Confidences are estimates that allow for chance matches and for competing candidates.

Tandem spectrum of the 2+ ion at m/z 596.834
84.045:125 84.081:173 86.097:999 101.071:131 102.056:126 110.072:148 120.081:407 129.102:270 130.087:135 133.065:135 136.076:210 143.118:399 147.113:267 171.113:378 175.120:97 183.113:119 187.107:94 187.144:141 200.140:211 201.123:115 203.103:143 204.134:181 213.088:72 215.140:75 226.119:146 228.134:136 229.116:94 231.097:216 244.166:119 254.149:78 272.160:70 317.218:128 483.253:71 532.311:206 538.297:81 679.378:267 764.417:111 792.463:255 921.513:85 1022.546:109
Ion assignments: 147.113 y1, 204.134 y2, 317.218 y3, 532.311 y5, 679.378 y6, 792.463 y7, 921.513 y8, 1022.546 y9, 171.113 b2, 272.160 b3, 129.102 y1-H2O, 130.087 y1-NH3, 187.107 y2-NH3, 538.297 y10-H2O^2, 254.149 b3-H2O, 143.118 a2, 244.166 a3, 203.103 internal TE-CO, 213.088 internal TE-H2O, 231.097 internal TE, 84.045 imm E-H2O, 84.081 imm K-NH3, 86.097 imm L/I, 101.071 imm Q, 102.056 imm E, 120.081 imm F
Candidate: VATELFSQLGK [99%]
Modifications: none
Matched intensity: 75%
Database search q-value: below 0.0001
Protein match: Protein pad-1 (pad-1, Q9XW10)
Position in protein: 1648-1658
Protein's organism: Caenorhabditis elegans

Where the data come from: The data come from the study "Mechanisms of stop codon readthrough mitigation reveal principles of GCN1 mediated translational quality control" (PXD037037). The study's record names Caenorhabditis elegans and Homo sapiens. Cleavage enzyme: trypsin. Precursors were fragmented using HCD; instrument: Q Exactive HF.